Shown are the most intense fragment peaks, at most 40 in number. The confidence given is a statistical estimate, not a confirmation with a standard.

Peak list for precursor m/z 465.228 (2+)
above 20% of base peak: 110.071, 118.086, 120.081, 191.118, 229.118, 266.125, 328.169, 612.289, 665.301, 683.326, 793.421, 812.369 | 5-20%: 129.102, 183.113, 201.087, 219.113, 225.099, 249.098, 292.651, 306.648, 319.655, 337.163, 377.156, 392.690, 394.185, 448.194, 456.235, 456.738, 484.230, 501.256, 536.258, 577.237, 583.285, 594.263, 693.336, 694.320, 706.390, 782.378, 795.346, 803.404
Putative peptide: FAQHQAEV
Est. probability: 0.99
Close rivals: nothing close
Elemental formula: C41H60N12O13
Backbone bonds with an ion: 7 of 7
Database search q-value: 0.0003
Source protein: Chloride channel CLIC-like protein 1 (CLCC1, Q96S66)
Position in protein: 237-244
Taxon: Homo sapiens
Stretches of unproven order: none
Identified fragments: {"y(1)": 118.086, "y(5)": 583.285, "y(7)": 782.378, "b(2)": 219.113, "b(4)": 484.230, "b(5)": 612.289, "b(5)++": 306.648, "b(6)": 683.326, "b(7)": 812.369, "y(2)-H2O": 229.118, "y(6)-H2O": 693.336, "y(6)-NH3": 694.320, "b(7)-NH3": 795.346, "a(2)": 191.118, "a(4)": 456.235, "int AE": 201.087, "int QH": 266.125, "int AQH": 337.163, "int QHQ": 394.185, "immonium H": 110.071, "immonium F": 120.081}

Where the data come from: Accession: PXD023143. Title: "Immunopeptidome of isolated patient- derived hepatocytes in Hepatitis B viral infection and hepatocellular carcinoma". Taxonomy: Homo sapiens. Experimental condition: extract: HLA-I bound peptides (immunoprecipitation). Protease digestion: not performed. Setup: Orbitrap Fusion Lumos, HCD.